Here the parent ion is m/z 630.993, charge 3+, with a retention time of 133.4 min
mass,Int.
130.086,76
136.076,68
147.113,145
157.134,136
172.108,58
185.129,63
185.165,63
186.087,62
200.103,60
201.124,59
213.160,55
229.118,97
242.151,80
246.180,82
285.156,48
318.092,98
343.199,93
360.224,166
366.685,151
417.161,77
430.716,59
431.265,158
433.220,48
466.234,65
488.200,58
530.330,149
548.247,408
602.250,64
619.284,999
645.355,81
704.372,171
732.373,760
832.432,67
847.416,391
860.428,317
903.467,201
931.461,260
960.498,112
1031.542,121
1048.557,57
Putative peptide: RFEDALQALDSDVANVK
Certainty: 0.99
Mods: none; Elemental formula: C81H131N23O29; Intensity explained: 95%; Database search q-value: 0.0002; Precursor neutral mass: 1889.957 Da; Residues the ladder does not order: R1-E3, D10-S11
Fragment annotation:
m/z 130.086: y1-NH3
m/z 147.113: y1
m/z 157.134: int(AL-CO)
m/z 172.108: int(QA-CO)
m/z 185.129: int(AL)
m/z 186.087: int(AN)
m/z 200.103: int(QA)
m/z 201.124: int(LD-CO)
m/z 229.118: int(LD)
m/z 242.151: int(LQ)
m/z 246.180: y2
m/z 285.156: int(VAN)
m/z 318.092: int(DSD)
m/z 343.199: y3-NH3
m/z 360.224: y3
m/z 366.685: b6(2+)
m/z 417.161: int(DSDV)
m/z 430.716: b7(2+)
m/z 431.265: y4
m/z 433.220: b3
m/z 466.234: b8(2+)
m/z 530.330: y5
m/z 548.247: b4
m/z 602.250: b5-NH3
m/z 619.284: b5
m/z 645.355: y6
m/z 704.372: a6
m/z 732.373: b6
m/z 832.432: a7
m/z 847.416: y8
m/z 860.428: b7
m/z 903.467: a8
m/z 931.461: b8
m/z 960.498: y9
m/z 1031.542: y10

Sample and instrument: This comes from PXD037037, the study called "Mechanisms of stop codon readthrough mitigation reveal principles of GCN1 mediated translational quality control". Organisms in this study: Caenorhabditis elegans and Homo sapiens. Digestion protease: trypsin. Peptides were fragmented with HCD and the spectra were recorded on Q Exactive HF.